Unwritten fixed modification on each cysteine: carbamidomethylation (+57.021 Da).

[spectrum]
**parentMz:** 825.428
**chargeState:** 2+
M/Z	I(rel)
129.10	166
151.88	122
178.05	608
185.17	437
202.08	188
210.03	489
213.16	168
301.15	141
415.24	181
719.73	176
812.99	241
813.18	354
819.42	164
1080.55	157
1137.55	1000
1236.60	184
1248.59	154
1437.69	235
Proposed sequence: VLSNVGNFQTDSQLK 90%
Mods: none; Chemical formula: C71H116N20O25; Explained intensity: 55%; Bonds covered: 5 of 14; Species: Flavobacterium johnsoniae; Precursor neutral mass: 1648.841 Da
Annotated peaks: 129.10 y1-H2O, 185.17 a2, 202.08 internal SN, 213.16 b2, 301.15 internal SNV, 819.42 y7, 1080.55 y9, 1137.55 y10, 1236.60 y11, 1437.69 y13

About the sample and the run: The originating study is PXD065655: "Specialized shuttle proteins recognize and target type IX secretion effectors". Organism of origin: Flavobacterium johnsoniae. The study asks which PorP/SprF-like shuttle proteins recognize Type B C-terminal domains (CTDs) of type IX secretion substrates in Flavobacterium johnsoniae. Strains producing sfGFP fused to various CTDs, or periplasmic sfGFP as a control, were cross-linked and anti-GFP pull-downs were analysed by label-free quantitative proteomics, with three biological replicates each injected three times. Sample details: strain: CJ1827 (streptomycin-resistant derivative of ATCC 17061); material: cell lysate; medium: Casitone Yeast Extract (CYE); extract: anti-GFP co-immunoprecipitation after DSSO cross-linking. Proteolysis: trypsin. Acquisition was done on Q Exactive Plus. The software merged each recognised isotope cluster into one peak at charge 1.